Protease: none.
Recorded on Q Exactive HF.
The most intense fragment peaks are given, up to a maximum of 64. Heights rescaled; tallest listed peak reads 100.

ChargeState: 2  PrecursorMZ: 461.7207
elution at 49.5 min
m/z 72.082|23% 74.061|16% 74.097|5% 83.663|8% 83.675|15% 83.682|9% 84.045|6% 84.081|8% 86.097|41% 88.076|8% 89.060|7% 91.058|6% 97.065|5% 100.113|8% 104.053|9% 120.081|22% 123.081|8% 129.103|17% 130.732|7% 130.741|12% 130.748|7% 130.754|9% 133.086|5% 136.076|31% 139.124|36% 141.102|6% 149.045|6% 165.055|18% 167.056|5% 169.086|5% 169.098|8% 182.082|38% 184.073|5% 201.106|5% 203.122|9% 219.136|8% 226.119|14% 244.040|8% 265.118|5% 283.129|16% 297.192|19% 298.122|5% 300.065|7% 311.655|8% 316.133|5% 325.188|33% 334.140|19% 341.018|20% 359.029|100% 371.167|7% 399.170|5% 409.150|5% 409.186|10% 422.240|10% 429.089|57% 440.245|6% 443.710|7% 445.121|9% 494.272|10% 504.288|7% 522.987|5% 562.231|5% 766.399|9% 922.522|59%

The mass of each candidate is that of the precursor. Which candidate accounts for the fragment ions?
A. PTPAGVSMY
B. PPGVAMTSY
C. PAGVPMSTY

C, which is PAGVPMSTY. Looking at matched b and y ions, we get 1 for A, 2 for B and 6 for C.

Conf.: 99%
Fragment ions: 182.08: y1, 283.13: y2, 169.10: b2, 226.12: b3, 325.19: b4, 422.24: b5, 265.12: y2-H2O, 141.10: a2, 297.19: a4, 298.12: internal PMS-H2O, 316.13: internal PMS, 72.08: imm(V), 74.06: imm(T), 104.05: imm(M), 136.08: imm(Y)